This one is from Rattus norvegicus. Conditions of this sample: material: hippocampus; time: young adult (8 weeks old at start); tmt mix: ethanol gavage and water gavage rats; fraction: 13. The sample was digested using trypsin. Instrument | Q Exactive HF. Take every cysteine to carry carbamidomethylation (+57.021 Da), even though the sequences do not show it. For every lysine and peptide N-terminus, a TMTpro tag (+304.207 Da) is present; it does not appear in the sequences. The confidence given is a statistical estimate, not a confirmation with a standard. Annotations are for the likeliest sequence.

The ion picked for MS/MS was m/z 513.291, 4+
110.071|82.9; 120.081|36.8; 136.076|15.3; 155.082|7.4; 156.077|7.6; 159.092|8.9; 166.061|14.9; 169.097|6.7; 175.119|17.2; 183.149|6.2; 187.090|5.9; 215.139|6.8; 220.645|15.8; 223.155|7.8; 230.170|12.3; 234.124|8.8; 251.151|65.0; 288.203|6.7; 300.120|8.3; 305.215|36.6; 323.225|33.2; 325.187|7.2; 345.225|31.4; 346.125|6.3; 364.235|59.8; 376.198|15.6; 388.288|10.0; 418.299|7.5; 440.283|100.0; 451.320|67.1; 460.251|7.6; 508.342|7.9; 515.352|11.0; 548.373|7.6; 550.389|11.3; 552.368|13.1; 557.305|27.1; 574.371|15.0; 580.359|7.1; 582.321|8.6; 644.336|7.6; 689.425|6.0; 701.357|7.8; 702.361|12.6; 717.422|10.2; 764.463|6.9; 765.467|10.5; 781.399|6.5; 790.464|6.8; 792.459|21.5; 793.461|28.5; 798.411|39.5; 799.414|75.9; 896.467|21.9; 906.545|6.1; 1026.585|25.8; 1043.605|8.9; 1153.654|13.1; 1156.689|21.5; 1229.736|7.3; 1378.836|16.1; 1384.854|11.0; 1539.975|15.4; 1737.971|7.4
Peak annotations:
Imm-H	110.071
Imm-Y	136.076
y1+	175.119
int. SPD	300.120
tag ion	305.215
int. PLN	325.187
y3+	345.225
b1+	418.299
y4+	460.251
y5+	557.305
y6+	644.336
y7+	701.357
y8+	798.411
Peptide call: IHLPLNYPPGSPDLGR
Certainty: 0.99
Not ruled out: none in contention
Molecular formula: C88[13C]7H149N23[15N]2O25; Calculated monoisotopic mass: 2049.1332 Da; Matched intensity: 24%; Bonds covered: 8 of 15; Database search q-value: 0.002